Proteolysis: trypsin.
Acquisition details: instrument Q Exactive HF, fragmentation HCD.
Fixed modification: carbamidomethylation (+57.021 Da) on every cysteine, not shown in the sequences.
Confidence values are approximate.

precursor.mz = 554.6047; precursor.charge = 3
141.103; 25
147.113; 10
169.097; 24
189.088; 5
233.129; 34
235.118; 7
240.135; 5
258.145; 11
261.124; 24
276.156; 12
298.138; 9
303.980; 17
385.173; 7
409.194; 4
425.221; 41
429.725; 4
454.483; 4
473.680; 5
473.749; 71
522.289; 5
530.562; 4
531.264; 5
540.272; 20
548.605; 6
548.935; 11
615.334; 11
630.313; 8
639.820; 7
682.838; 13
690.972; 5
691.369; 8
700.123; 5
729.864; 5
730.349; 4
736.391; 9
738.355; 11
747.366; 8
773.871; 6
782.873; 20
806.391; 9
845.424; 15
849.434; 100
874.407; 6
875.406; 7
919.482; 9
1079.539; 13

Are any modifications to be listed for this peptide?
No, none.

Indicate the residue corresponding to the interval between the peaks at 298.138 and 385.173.
A difference of 87.035 is observed; it matches serine (S), residue mass 87.032.

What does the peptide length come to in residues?
15 residues.

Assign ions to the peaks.
147.113	y1 +K
276.156	y2 +E
615.334	y5 +PIE
845.424	y7 +TE
1079.539	y9 +PH
540.272	y9++
682.838	y12++ +SPT
747.366	y13++ +E
782.873	y14++ +A
169.097	b2 +PA
298.138	b3 +E
385.173	b4 +S
409.194	b8++
258.145	y2-H2O
531.264	y9-H2O++
630.313	y11-H2O++
738.355	y13-H2O++
773.871	y14-H2O++
141.103	a2
548.605	precursor-H2O+++
548.935	precursor-NH3+++

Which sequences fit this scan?
* PAESPTPHTEPIEEK (confidence 99%)